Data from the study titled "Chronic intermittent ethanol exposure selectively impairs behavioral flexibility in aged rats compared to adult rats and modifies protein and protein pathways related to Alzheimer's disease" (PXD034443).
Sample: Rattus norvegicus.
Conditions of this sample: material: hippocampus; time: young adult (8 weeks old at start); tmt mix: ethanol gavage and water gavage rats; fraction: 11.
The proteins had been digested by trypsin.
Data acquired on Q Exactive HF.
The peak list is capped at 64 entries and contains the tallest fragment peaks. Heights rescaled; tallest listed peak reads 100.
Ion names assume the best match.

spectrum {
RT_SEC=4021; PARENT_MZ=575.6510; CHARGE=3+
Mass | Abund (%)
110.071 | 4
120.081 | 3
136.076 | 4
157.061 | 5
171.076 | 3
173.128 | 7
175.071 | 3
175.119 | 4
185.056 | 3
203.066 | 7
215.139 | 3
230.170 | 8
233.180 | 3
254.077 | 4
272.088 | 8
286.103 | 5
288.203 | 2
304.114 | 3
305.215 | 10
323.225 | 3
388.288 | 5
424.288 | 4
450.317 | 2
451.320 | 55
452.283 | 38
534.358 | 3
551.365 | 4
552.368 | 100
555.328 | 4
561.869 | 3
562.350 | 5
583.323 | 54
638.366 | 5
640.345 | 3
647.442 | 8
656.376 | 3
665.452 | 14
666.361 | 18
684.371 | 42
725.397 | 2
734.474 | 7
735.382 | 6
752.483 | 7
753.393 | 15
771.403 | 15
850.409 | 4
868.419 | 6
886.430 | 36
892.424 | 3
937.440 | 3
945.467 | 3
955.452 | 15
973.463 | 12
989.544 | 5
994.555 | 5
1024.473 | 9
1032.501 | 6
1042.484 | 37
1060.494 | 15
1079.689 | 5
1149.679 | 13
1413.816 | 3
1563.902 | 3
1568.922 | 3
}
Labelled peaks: {"451.320": "y1", "552.368": "y2", "665.452": "y3", "752.483": "y4", "452.283": "b1", "583.323": "b2", "684.371": "b3", "771.403": "b4", "886.430": "b5", "973.463": "b6", "1060.494": "b7", "534.358": "y2-18", "647.442": "y3-18", "734.474": "y4-18", "666.361": "b3-18", "753.393": "b4-18", "868.419": "b5-18", "955.452": "b6-18", "1042.484": "b7-18", "424.288": "a1", "555.328": "a2", "656.376": "a3", "945.467": "a6", "1032.501": "a7", "157.061": "internal SS-18", "175.071": "internal SS", "185.056": "internal SD-18", "203.066": "internal SD", "215.139": "internal LT", "286.103": "internal TSD-18", "304.114": "internal TSD", "120.081": "immonium F", "305.215": "cleaved tag"}
Candidate: (+304.21)-FMTSDSSLTK(+304.21)
Chance of being right: 99%
Modifications: a TMTpro tag on the N-terminus and a TMTpro tag on K10; Precursor error: +0.0 ppm; Intensity explained: 80%; Cleavages seen: 9 of 9; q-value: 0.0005; Observed mass: 1723.931 Da; Termini: one end was not made by the enzyme